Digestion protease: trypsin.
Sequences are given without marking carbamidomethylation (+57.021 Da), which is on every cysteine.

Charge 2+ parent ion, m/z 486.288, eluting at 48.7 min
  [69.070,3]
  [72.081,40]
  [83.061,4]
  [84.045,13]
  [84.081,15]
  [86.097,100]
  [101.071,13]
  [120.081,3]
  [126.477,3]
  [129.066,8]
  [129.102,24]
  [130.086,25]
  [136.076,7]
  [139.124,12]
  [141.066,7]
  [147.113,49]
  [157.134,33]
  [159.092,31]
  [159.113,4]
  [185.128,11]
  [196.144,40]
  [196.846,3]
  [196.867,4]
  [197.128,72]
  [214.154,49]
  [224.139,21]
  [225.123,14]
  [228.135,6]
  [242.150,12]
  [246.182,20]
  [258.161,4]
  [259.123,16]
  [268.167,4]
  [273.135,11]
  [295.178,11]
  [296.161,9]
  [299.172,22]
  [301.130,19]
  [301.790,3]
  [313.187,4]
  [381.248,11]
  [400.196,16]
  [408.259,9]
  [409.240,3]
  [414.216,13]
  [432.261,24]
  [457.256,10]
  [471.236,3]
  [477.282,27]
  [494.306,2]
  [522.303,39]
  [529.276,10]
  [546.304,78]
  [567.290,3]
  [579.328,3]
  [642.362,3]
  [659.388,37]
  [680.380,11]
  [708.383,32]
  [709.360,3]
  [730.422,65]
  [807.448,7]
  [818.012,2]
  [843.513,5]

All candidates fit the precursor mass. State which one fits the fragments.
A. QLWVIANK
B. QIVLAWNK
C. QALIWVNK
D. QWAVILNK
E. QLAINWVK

E, that is, QLAINWVK. Compare the matched b and y ions: 4 for A, 4 for B, 5 for C, 2 for D and 9 for E.

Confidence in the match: 0.99
Identified fragments: 72.081 (immonium V); 84.045 (immonium Q-NH3); 84.081 (immonium K-NH3); 86.097 (immonium L/I); 101.071 (a1); 129.102 (y1-H2O); 130.086 (y1-NH3); 147.113 (y1); 157.134 (int LA-CO); 159.092 (immonium W); 185.128 (int LA); 214.154 (a2); 224.139 (b2-H2O); 225.123 (b2-NH3); 228.135 (int IN); 242.150 (b2); 246.182 (y2); 273.135 (int NW-CO); 295.178 (b3-H2O); 296.161 (b3-NH3); 299.172 (int AIN); 301.130 (int NW); 313.187 (b3); 400.196 (int NWV); 408.259 (b4-H2O); 409.240 (b4-NH3); 414.216 (int INW); 432.261 (y3); 477.282 (precursor-H2O++); 522.303 (b5-H2O); 529.276 (y4-NH3); 546.304 (y4); 642.362 (y5-NH3); 659.388 (y5); 708.383 (b6-H2O); 709.360 (b6-NH3); 730.422 (y6); 807.448 (b7-H2O); 843.513 (y7)